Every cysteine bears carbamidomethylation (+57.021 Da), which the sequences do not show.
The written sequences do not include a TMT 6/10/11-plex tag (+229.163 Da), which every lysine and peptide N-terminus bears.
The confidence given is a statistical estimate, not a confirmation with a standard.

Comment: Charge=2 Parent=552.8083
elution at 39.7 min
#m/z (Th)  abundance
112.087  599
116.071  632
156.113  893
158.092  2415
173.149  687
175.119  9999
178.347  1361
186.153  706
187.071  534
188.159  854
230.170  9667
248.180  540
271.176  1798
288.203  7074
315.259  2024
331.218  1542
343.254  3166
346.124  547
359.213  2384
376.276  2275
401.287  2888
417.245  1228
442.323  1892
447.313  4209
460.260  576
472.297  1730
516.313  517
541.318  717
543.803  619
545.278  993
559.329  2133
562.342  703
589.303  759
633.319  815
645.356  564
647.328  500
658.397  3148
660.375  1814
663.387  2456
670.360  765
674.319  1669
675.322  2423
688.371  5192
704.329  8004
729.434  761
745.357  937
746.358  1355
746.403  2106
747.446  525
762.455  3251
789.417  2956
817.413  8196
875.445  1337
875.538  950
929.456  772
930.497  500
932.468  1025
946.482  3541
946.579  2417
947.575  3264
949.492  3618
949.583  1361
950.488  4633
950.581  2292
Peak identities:
- y1, 175.119
- y2, 288.203
- y3, 401.287
- y4, 516.313
- y5, 645.356
- b1, 331.218
- b2, 460.260
- b3, 589.303
- b4, 704.329
- b5, 817.413
- b6, 930.497
- y1-NH3, 158.092
- y2-NH3, 271.176
- a5, 789.417
- parent-H2O++, 543.803
- imm. R-NH3, 112.087
- intact tag, 230.170
Peptide matches:
- TEEDILR [80%]
- ETELDIR [10%]
More than one peptide fits the precursor and some of the fragments.
Measured neutral mass: 1103.602 Da
Apparently also in the isolation window: ELSEELR, 2+, precursor 552.81. Ions: y3 417.245, b2 472.297, b3 559.329, y5 633.319, b4 688.371, y6 746.403

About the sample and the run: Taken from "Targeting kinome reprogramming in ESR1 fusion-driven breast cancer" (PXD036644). The study's record names Homo sapiens and Mus musculus. Sample details: material: patient-derived xenograft tumor; clinical group: ER-positive breast cancer; fraction: 05. The peptides come from proteins digested with trypsin. Instrument and fragmentation method: LTQ Orbitrap, HCD.